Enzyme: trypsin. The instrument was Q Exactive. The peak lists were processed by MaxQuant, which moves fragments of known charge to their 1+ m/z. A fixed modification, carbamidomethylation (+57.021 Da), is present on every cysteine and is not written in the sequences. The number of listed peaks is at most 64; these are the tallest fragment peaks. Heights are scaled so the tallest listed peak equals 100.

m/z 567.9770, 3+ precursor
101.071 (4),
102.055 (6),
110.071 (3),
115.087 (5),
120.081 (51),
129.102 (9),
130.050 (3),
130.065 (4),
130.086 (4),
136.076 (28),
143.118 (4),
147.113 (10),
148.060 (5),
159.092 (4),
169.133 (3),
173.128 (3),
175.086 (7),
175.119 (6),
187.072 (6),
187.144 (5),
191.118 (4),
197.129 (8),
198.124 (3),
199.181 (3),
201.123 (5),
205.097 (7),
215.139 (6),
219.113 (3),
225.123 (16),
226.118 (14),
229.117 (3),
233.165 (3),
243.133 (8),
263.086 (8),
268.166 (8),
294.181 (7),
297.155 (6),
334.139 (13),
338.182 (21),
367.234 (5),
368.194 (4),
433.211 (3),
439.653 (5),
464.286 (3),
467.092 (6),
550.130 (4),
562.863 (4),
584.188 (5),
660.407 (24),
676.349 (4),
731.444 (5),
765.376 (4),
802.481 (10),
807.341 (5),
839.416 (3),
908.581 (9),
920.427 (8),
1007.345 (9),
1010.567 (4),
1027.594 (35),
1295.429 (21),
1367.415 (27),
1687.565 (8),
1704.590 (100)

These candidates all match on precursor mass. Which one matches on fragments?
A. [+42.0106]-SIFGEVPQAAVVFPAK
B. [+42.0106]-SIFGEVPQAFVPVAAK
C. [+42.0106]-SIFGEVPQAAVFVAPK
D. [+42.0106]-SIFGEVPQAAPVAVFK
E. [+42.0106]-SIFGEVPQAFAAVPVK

Option D.

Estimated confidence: 99%
Interpreted peaks:
ion	m/z
immonium Q	101.071
a1	102.055
immonium F	120.081
y1-H2O	129.102
b1	130.050
y1-NH3	130.086
y1	147.113
y3^2	197.129
a2	215.139
b2-H2O	225.123
b2	243.133
APV internal	268.166
y2	294.181
PQA internal	297.155
FGE internal	334.139
PVAV internal	367.234
PQAA internal	368.194
FGEV internal	433.211
y4	464.286
y6	660.407
y7	731.444
y8	802.481
y10-NH3	1010.567
y10	1027.594